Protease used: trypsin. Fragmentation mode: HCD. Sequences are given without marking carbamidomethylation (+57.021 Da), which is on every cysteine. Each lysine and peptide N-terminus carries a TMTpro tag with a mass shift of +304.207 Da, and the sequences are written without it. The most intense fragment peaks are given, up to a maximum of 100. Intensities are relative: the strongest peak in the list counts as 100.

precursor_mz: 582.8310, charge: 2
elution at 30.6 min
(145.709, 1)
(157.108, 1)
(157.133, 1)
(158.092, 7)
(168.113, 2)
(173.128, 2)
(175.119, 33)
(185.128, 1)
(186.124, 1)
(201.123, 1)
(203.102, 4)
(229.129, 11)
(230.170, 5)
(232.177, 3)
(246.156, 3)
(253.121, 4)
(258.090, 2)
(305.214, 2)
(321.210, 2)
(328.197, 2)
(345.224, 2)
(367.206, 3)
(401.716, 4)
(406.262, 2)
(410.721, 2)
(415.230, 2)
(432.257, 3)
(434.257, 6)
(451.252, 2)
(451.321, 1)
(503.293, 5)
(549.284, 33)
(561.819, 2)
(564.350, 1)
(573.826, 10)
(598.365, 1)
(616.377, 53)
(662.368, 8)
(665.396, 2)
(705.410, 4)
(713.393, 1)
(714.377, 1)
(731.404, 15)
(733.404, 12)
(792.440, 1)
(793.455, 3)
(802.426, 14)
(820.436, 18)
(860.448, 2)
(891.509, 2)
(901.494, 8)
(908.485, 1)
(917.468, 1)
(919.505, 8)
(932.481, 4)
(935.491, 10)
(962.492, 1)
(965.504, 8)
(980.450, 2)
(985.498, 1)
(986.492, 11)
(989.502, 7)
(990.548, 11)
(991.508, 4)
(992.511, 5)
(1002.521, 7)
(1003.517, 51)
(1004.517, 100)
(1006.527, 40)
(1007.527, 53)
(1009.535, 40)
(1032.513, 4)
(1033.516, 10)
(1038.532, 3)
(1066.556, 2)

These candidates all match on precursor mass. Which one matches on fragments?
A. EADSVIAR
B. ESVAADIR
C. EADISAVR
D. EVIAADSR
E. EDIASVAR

E

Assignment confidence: confident
Labelled peaks: 157.11 y1-H2O, 158.09 y1-NH3, 175.12 y1, 229.13 y2-NH3, 246.16 y2, 305.21 intact tag, 328.20 y3-NH3, 345.22 y3, 406.26 a1, 415.23 y4-NH3, 432.26 y4, 434.26 b1, 503.29 y5, 549.28 b2, 573.83 p-H2O++, 598.37 y6-H2O, 616.38 y6, 662.37 b3, 705.41 a4, 713.39 y7-H2O, 714.38 y7-NH3, 731.40 y7, 733.40 b4, 792.44 a5, 802.43 b5-H2O, 820.44 b5, 891.51 a6, 901.49 b6-H2O, 919.51 b6, 990.55 b7